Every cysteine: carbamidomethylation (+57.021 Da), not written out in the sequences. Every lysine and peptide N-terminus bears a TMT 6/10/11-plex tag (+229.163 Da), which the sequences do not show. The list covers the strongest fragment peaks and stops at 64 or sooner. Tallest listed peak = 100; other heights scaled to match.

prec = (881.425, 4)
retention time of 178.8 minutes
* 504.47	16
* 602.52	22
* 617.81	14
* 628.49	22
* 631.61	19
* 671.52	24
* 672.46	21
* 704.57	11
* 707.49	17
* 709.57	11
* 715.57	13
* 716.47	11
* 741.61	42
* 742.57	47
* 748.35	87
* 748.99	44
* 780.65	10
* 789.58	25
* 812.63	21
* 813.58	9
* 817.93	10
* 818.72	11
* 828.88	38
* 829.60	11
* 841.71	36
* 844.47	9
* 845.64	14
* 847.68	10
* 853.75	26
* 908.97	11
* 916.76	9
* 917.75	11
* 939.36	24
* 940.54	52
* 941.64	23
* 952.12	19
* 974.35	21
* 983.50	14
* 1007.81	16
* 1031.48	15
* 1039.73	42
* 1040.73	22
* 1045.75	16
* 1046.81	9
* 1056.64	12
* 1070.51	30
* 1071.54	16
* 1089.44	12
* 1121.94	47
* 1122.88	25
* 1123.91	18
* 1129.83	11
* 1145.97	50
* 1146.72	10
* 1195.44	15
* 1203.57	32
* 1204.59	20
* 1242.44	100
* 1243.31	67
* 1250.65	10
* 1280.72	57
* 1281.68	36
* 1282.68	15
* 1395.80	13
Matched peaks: y5 at 707.49, y7 +IY at 983.50, y8 +S at 1070.51, y10 +PL at 1280.72, y11 +D at 1395.80, y18 2+ at 1129.83, y20 2+ +PQ(+0.98) at 1242.44, y20 3+ at 828.88, b4 at 628.49, b5 +L at 741.61, b6 +A at 812.63, b7 +Q at 940.54, b8 +V at 1039.73, b18 2+ at 1121.94, b6 iso1 at 813.58, b7 iso1 at 941.64, b8 iso1 at 1040.73, y8 iso1 at 1071.54, y10 iso1 at 1281.68
Leading candidate: LVEGLAQVPQ(+0.98)GHCEEHLDPLSIYCEQDR
Chance of being right: 75%
Other possibilities: LVEGLAQ(+0.98)VPQGHCEEHLDPLSIYCEQDR (prob. 10%)
Too few site-determining ions to place the modification firmly.
Source protein: Tripartite motif-containing protein 72 (Trim72, Q1XH17); Protein's organism: Mus musculus

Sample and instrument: Material from Mus musculus was analysed. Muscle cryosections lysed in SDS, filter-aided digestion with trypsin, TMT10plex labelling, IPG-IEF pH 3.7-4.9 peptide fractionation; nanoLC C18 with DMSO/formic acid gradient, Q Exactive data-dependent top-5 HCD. The protease here was trypsin. MS2 spectra: CID, acquired on Q Exactive. Fragment masses are of low resolution, good to about 0.5 m/z.